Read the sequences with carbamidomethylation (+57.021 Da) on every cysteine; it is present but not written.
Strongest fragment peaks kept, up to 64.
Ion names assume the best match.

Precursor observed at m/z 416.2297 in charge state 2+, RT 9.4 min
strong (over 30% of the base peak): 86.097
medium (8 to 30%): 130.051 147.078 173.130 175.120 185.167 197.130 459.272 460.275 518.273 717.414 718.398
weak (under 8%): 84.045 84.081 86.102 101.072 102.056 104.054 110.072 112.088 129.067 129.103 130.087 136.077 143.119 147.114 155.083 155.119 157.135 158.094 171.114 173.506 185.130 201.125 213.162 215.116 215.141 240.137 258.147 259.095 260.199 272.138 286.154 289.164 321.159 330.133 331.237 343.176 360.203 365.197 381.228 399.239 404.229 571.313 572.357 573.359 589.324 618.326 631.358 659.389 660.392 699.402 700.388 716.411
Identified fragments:
86.10,imm L/I
147.11,y1
129.10,y1-H2O
84.05,imm E-H2O
84.08,imm K-NH3
102.06,a1
130.09,y1-NH3
215.14,a2
589.32,y5
260.20,y2
331.24,y3
330.13,internal EEA
571.31,y5-H2O
Leading candidate: EIEEAIK (prob. 0.98)
Modifications: none; Precursor error: +7.6 ppm; Explained intensity: 37%; Bond coverage: 4 of 6; Taxon: Saccharomyces cerevisiae; Order taken from the database: E1-I2

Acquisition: Species: Saccharomyces cerevisiae. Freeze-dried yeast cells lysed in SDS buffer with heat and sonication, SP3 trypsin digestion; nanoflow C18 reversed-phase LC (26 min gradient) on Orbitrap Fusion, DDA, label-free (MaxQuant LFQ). Conditions of this sample: method: nano C18 LC, Orbitrap Fusion DDA, label-free. Proteins were digested with trypsin. The fragments were produced by HCD.